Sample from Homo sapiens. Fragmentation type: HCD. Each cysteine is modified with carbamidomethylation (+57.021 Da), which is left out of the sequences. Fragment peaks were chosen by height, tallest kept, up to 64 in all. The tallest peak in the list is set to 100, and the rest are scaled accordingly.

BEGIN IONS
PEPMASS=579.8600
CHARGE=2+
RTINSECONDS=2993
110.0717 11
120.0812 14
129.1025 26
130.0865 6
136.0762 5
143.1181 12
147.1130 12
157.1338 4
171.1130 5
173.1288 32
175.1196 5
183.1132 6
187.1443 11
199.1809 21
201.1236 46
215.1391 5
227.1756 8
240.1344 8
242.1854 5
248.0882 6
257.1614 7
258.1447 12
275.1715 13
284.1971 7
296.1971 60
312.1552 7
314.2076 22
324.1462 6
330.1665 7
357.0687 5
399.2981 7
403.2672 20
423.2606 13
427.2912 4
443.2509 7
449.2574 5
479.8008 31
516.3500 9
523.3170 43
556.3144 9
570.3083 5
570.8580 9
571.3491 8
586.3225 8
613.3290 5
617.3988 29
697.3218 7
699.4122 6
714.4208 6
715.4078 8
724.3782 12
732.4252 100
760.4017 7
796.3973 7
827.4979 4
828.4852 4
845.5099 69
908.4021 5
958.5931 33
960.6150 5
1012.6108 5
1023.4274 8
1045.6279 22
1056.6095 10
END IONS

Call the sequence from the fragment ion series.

The precursor is at m/z 579.8600, its charge is 2+, and its neutral mass is 1157.705 Da.

y ions in order from the C-terminus, measured from water plus a proton (19.018):
y1 147.1130: +128.0952 = K
y2 275.1715: +128.0585 = Q
y3 403.2672: +128.0957 = K
y4 516.3500: +113.0828 = L/I
y5 617.3988: +101.0488 = T
y6 732.4252: +115.0264 = D
y7 845.5099: +113.0847 = L/I
y8 958.5931: +113.0832 = L/I
y9 1045.6279: +87.0348 = S
From the last y ion to the intact peptide (MH+): 113.08 = L/I

b ladder from the N-terminus, baseline proton = 1.007:
b2 201.1236: +200.1163 = tentatively L/I + S, or T + V, order unknown
b3 314.2076: +113.0840 = L/I
b4 427.2912: +113.0836 = L/I
b 1012.6108: +585.3196 = a stretch that the mass alone does not identify
Interval from the last b ion to the full peptide (MH+ less H2O): 128.09 = K

The assignment is LSLIDTLKQK, and calculation gives its mass as 1157.702 Da. The ladders do not distinguish L from I.

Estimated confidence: confident, 99%
Assignments:
129.1025: y(1)-H2O
130.0865: y(1)-NH3
147.1130: y(1)
173.1288: a(2)
183.1132: b(2)-H2O
187.1443: internal TL-CO
199.1809: internal LI-CO
201.1236: b(2)
215.1391: internal TL
227.1756: internal LI
242.1854: internal LK
257.1614: y(2)-H2O
258.1447: y(2)-NH3
275.1715: y(2)
296.1971: b(3)-H2O
312.1552: internal IDT-H2O
314.2076: b(3)
330.1665: internal IDT
399.2981: a(4)
403.2672: y(3)
423.2606: y(7)(2+)
427.2912: b(4)
443.2509: internal LIDT
479.8008: y(8)(2+)
516.3500: y(4)
523.3170: y(9)(2+)
570.8580: p-H2O(2+)
571.3491: p-NH3(2+)
617.3988: y(5)
714.4208: y(6)-H2O
732.4252: y(6)
827.4979: y(7)-H2O
828.4852: y(7)-NH3
845.5099: y(7)
958.5931: y(8)
1012.6108: b(9)
1045.6279: y(9)